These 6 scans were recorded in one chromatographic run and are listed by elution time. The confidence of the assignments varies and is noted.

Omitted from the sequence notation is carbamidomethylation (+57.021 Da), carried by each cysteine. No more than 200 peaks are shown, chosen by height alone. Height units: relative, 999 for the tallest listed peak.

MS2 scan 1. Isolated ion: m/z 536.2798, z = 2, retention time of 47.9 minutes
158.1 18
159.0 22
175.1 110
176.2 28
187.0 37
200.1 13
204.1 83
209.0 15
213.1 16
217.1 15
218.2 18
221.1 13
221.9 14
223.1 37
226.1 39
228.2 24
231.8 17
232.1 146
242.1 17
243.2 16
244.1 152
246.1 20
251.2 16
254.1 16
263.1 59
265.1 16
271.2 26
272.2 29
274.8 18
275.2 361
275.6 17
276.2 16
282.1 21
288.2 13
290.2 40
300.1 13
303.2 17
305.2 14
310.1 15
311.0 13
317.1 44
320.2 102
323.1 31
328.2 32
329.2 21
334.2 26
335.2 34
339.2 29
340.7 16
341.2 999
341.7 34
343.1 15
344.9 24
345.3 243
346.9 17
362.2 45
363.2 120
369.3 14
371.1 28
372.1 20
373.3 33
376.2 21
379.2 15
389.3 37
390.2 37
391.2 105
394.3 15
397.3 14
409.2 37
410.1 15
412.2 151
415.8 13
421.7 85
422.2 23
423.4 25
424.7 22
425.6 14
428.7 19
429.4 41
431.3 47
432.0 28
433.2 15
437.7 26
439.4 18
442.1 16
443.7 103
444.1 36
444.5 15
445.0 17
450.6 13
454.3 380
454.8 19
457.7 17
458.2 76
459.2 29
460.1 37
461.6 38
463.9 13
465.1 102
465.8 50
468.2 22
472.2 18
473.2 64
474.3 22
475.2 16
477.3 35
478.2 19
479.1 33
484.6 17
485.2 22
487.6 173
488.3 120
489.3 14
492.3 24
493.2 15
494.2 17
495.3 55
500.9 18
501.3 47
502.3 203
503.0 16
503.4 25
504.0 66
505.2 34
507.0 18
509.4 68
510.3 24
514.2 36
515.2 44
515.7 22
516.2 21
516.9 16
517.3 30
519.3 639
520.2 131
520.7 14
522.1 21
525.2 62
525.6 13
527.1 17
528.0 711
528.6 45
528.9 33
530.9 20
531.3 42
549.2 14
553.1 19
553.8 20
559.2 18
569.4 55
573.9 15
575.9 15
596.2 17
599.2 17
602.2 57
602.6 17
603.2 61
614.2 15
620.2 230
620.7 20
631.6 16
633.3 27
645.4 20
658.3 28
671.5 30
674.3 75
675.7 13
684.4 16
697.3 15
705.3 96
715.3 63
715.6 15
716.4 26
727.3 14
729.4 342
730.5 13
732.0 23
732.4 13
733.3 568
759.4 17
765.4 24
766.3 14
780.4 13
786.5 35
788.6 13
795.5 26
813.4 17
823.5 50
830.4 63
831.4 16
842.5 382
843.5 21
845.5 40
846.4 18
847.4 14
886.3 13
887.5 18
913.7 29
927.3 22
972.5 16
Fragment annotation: none
Putative peptide: no confident match

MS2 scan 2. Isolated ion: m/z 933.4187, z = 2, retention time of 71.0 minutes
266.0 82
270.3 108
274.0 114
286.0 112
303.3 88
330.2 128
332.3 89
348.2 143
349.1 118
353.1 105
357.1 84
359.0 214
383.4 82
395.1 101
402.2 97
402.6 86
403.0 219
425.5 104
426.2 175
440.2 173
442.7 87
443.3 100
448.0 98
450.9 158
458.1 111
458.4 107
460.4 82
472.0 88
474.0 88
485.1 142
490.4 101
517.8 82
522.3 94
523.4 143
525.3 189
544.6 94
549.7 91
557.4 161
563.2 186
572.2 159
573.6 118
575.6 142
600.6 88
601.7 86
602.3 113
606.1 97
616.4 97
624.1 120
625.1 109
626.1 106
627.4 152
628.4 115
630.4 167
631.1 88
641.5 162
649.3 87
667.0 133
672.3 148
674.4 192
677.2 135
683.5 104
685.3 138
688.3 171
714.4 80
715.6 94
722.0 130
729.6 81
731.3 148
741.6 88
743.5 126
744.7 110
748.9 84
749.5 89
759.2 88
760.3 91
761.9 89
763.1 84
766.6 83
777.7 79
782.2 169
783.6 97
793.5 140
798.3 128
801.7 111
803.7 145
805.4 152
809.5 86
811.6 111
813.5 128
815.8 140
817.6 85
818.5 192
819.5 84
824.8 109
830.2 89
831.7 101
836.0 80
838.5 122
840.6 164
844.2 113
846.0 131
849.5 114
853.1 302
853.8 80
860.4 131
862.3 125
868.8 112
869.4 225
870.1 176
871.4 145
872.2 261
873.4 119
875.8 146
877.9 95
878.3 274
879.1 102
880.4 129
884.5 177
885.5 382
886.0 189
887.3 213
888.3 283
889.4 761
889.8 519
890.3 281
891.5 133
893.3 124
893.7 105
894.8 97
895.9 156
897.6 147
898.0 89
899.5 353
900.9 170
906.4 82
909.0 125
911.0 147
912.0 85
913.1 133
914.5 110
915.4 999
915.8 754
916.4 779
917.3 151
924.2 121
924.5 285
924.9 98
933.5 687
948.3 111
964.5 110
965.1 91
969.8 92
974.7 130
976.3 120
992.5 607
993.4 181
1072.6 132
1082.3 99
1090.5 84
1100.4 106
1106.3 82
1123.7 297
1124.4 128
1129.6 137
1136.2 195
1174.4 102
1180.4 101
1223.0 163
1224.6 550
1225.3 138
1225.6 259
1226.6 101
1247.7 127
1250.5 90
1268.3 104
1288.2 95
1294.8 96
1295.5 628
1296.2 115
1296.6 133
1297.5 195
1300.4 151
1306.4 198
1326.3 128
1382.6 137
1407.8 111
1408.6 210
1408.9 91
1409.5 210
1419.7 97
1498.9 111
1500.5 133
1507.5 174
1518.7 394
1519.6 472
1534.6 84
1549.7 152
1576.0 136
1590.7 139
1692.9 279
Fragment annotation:
- y5, 563.2
- y9, 992.5
- y11 +TM, 1224.6
- y12 +A, 1295.5
- b3 +EAE, 330.2
- b8, 743.5
- b12, 1174.4
- y6-H2O, 674.4
- b5-H2O, 440.2
- p-H2O++, 924.5
- y9 13C, 993.4
Putative peptide: EAEGAIATMNGEELM(ox)GAR, 75%; alternatively EAEGAIATM(ox)NGEELMGAR, 10%

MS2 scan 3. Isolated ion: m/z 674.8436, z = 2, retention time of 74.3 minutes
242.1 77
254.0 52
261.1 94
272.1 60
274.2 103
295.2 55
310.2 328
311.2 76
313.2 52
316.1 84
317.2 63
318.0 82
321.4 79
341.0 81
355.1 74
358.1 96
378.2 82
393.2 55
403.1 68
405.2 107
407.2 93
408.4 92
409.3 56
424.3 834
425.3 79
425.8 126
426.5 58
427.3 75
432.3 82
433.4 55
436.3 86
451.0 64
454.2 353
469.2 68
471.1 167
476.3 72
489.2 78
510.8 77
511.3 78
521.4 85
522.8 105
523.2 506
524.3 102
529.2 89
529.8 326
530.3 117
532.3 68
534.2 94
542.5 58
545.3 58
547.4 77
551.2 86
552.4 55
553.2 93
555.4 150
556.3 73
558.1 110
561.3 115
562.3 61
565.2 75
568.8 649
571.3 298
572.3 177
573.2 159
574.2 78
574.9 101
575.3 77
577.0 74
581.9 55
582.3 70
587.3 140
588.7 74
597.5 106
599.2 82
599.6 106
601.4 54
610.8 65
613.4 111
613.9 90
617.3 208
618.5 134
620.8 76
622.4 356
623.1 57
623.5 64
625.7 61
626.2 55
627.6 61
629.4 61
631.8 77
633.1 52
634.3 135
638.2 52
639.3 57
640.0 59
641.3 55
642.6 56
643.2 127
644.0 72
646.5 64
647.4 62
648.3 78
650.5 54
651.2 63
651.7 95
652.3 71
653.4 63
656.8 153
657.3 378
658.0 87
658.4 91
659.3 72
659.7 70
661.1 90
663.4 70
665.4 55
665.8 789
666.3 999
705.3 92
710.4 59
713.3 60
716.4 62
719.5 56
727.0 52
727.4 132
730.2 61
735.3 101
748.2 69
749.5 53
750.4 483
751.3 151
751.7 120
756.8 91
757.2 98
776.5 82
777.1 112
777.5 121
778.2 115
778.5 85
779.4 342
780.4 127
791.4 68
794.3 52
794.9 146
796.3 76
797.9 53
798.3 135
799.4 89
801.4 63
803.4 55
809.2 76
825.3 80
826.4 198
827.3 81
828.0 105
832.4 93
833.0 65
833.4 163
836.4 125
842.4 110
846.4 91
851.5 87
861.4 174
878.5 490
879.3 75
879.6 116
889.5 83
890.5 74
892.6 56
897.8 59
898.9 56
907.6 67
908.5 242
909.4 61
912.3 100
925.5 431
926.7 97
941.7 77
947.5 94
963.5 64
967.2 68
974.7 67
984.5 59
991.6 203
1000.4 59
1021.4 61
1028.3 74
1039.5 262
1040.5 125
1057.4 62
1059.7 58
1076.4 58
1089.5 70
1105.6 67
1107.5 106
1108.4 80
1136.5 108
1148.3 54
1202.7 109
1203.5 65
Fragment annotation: none
Putative peptide: unknown

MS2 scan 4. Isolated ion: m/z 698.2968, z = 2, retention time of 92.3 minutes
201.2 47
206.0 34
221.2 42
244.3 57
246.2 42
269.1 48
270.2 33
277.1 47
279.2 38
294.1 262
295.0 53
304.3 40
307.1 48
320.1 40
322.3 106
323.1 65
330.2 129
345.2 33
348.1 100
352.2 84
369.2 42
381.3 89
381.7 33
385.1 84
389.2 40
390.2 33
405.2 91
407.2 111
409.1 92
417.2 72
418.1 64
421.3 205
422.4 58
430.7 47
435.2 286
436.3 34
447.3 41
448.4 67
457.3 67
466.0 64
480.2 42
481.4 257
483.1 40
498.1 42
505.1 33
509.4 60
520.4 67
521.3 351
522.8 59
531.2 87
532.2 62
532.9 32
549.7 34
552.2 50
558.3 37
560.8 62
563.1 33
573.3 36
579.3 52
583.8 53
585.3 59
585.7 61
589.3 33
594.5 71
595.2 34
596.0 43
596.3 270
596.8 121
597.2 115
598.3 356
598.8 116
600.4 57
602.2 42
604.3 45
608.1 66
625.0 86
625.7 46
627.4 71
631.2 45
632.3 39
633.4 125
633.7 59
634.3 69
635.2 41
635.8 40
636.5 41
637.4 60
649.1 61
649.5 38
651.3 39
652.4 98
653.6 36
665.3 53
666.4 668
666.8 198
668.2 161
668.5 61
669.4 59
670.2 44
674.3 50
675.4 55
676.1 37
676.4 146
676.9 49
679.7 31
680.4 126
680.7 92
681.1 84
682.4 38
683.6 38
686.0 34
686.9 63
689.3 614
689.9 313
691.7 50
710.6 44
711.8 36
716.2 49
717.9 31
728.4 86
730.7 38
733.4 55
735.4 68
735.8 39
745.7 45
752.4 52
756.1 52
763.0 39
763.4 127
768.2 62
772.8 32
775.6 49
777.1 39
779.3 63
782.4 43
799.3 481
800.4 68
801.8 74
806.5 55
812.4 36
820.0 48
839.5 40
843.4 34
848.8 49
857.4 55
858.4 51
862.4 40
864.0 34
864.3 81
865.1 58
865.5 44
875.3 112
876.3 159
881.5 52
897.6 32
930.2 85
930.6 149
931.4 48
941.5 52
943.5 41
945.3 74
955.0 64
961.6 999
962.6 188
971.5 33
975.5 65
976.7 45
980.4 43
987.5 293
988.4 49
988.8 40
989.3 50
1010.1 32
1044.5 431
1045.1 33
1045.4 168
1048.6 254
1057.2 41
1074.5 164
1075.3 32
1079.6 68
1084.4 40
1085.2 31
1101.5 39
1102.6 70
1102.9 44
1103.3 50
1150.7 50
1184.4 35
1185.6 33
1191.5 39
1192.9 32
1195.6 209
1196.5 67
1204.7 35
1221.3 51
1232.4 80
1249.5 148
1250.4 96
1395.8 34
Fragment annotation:
- y2 +M(ox)K, 294.1
- y3 +I, 407.2
- y4 +N, 521.3
- y6 +MM(ox), 799.3
- y8 +GM, 987.5
- y9 +G, 1044.5
- y10 +F, 1191.5
- y10++, 596.3
- y11++ +G, 625.0
- b3 +FGF, 352.2
- b4 +G, 409.1
- b7 +GMM, 728.4
- b8 +M(ox), 875.3
- b9 +N, 989.3
- b11 +IM(ox), 1249.5
- y2-NH3, 277.1
- y3-H2O, 389.2
- y5-NH3, 651.3
- y6-NH3, 782.4
- b10-H2O, 1084.4
- b11-NH3, 1232.4
- a10, 1074.5
- p-H2O++, 689.3
- y6 13C, 800.4
- y8 13C, 988.4
- b11 13C, 1250.4
Putative peptide: FGFGGMMM(ox)NIM(ox)K, 65%; alternatively FGFGGMM(ox)MNIM(ox)K, 30%

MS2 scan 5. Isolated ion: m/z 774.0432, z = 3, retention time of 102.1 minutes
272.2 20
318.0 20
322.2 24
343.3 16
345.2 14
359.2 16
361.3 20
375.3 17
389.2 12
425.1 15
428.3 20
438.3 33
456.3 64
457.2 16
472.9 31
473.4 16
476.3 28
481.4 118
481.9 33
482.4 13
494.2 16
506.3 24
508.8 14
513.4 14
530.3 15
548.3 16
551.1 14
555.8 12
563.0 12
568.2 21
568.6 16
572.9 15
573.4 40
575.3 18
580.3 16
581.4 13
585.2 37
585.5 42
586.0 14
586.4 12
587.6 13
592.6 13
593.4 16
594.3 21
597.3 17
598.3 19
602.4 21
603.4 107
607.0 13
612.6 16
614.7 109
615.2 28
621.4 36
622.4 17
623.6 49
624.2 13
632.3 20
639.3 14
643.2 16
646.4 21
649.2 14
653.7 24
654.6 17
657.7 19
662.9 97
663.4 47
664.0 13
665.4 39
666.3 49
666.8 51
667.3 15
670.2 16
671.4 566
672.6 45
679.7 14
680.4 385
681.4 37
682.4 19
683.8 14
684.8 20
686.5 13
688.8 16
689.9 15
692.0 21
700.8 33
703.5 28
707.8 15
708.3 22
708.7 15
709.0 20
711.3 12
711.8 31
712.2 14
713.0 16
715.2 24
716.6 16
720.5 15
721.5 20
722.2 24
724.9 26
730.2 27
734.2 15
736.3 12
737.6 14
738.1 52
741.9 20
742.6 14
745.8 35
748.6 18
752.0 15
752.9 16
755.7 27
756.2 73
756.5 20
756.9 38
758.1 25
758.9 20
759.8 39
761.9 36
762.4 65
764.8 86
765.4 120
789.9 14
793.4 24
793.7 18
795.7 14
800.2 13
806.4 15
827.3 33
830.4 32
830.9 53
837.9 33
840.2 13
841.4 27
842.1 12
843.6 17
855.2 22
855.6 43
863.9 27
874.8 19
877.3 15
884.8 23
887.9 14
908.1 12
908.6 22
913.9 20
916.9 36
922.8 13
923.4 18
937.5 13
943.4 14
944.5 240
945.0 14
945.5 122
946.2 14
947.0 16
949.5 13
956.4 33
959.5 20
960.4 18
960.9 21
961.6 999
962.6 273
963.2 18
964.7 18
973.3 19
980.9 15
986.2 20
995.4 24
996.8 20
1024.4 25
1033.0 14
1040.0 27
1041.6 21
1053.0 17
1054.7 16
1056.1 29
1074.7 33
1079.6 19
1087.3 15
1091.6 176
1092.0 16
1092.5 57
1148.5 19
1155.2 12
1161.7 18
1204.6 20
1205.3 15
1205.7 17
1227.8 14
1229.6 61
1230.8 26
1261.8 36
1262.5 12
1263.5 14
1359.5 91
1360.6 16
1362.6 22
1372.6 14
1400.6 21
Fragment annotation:
- y3 +TIK, 361.3
- y4 +D, 476.3
- y6 +VA, 646.4
- y9 +PAF, 961.6
- y9++, 481.4
- y10 +I, 1074.7
- b12, 1359.5
- b12++, 680.4
- b14++ +PA, 764.8
- b15++ +F, 837.9
- y9-NH3, 944.5
- b11-H2O++, 614.7
- b12-H2O++, 671.4
- y9 13C, 962.6
- b12 13C, 1360.6
Putative peptide: GFM(ox)HLDNGQETIPAFVADTIK, 90%

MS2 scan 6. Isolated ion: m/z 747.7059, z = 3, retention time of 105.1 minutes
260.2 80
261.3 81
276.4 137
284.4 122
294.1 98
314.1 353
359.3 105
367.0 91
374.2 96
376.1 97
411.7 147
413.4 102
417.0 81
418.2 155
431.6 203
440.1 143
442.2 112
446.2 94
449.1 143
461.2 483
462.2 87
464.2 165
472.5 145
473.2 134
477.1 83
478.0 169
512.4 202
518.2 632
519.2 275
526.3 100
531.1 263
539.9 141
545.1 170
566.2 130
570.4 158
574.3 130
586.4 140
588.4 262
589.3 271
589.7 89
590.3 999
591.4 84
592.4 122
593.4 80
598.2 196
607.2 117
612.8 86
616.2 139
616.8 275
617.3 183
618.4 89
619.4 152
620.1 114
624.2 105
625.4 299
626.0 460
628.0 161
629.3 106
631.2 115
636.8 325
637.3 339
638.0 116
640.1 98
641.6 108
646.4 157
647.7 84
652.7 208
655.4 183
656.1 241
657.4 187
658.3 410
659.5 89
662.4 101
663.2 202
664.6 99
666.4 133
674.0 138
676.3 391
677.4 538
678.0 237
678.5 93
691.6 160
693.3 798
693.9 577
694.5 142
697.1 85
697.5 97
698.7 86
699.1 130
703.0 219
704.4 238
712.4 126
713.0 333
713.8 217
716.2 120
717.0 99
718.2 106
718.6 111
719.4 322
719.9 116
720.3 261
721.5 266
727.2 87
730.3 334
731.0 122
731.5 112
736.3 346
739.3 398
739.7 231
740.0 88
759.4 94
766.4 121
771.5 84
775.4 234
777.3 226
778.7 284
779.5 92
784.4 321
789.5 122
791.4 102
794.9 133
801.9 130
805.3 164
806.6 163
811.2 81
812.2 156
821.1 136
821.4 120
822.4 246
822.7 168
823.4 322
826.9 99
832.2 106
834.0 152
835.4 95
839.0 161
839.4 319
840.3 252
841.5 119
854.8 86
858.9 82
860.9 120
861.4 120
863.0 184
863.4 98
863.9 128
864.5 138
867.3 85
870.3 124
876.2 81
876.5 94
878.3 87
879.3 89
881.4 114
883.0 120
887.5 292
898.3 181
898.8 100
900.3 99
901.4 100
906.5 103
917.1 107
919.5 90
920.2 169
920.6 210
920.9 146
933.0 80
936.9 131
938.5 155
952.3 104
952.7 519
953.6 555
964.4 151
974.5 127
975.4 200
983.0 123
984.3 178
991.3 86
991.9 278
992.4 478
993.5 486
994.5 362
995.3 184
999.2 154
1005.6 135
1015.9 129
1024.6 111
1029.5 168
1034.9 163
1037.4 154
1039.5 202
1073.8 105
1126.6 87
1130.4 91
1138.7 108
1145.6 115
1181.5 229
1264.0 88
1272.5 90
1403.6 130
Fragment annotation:
- y4, 461.2
- y5 +G, 518.2
- y6 +T, 619.4
- y7 +G, 676.3
- y8 +Y, 839.4
- y9 +V, 938.5
- y10 +T, 1039.5
- y12++ +PL, 625.4
- b8, 879.3
- b9 +I, 992.4
- b18++, 919.5
- b3-H2O, 374.2
- b5-NH3, 574.3
- b7 or y8-NH3, 822.4
- y17++ or b8-H2O, 861.4
- y4 13C, 462.2
- y5 13C, 519.2
Putative peptide: FLMQAACGIPLTVYGTGGQTR, 99%

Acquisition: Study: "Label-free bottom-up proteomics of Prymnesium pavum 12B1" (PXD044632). Species: Prymnesium parvum. Sample details: strain: 12B1; material: lyophilized cell pellet; extract: tryptic peptides (urea/SDS lysate). The peptides come from proteins digested with trypsin. The mass spectrometer used was Orbitrap Fusion, with CID as the fragmentation method. Fragments were measured at unit resolution, so match them within 0.5 m/z.